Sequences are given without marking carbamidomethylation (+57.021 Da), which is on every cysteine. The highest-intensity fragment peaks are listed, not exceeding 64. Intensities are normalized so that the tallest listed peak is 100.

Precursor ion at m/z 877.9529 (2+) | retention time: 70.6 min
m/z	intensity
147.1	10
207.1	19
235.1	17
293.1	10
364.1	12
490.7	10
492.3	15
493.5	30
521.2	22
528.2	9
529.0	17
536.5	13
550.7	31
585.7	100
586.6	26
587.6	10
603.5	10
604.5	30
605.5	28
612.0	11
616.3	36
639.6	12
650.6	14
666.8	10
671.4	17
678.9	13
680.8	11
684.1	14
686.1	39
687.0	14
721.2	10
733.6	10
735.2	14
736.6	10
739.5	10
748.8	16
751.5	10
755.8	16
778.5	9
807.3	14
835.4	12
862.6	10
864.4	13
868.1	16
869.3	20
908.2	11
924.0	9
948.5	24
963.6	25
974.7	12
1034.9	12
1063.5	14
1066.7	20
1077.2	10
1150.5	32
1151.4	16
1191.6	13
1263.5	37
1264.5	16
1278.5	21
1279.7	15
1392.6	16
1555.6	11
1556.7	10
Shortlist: {"KAYELSDINAENFIK": "99%"}
Elemental formula: C79H123N19O26; Calculated monoisotopic mass: 1753.8887 Da; Mass error: +1.5 ppm; Matched intensity: 24%; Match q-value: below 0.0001; Protein match: Copper amine oxidase domain protein (HMPREF0389_01225, D6GSY8); Organism: Filifactor alocis; Measured neutral mass: 1753.891 Da; Order taken from the database: K1-A2, A10-E11, N12-I14
Peak assignments:
147.1  y1
492.3  b4
521.2  y4
721.2  y6
778.5  y13^2
807.3  b7
835.4  y7
948.5  y8
1063.5  y9
1150.5  y10
1151.4  y10+i
1263.5  y11
1264.5  y11+i
1392.6  y12
1555.6  y13
1556.7  y13+i

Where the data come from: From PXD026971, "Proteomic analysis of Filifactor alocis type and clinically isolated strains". The sample was sourced from Filifactor alocis. Recorded for this sample: material: cells; medium: fastidious anaerobe agar; time: 3 days; extract: tryptic digest (PreOmics iST). Digested with trypsin. Fragment spectra were generated by HCD and measured on Orbitrap Fusion. Fragments were measured at unit resolution, so match them within 0.5 m/z.